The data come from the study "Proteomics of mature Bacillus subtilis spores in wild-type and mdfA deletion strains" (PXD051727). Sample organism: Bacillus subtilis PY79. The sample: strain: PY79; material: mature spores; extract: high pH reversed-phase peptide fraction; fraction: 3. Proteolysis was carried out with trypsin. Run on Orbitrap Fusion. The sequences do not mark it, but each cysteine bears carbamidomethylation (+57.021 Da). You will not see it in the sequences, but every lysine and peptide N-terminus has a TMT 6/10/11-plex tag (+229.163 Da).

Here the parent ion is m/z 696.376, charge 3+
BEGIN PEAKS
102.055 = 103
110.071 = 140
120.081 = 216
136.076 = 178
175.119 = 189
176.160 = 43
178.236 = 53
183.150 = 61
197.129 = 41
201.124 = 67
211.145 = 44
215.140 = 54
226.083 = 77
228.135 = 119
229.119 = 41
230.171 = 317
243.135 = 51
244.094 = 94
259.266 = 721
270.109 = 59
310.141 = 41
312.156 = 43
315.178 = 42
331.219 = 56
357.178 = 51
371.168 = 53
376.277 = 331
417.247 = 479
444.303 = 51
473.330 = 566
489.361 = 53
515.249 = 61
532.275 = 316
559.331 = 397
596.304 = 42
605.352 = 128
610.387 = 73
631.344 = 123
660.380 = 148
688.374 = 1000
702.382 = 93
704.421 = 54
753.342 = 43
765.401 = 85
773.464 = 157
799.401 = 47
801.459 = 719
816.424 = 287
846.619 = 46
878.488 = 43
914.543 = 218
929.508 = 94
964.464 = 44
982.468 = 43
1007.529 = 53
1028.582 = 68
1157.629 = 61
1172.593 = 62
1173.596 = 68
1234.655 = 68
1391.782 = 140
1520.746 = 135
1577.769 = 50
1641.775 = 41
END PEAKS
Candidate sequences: {"TLDEIINELNAVN(deam)LER selected as M+1": "90%"}
Modifications: deamidation on N13
Elemental formula: C87[13C]4H153N22[15N]O32
Intensity explained: 60%
Cleavages seen: 14 of 15
Source protein: Uncharacterized zinc protease YmxG (ymxG, Q04805)
Position in protein: 368-383
Species: Bacillus subtilis
Annotated peaks:
102.06 E immonium
175.12 y1
201.12 internal-LD-CO
215.14 internal-EI-CO
226.08 internal-NE-H2O
228.14 internal-IN
229.12 internal-LD
230.17 whole tag
243.14 internal-EI
244.09 internal-NE
331.22 b1
357.18 internal-INE
417.25 y3
444.30 b2
515.25 y4-NH3
532.28 y4
559.33 b3
631.34 y5
660.38 a4
688.37 b4
702.38 y6
773.46 a5
799.40 y7-NH3
801.46 b5
816.42 y7
914.54 b6
929.51 y8
1028.58 b7
1157.63 b8
1172.59 y10
1173.60 y10 isotope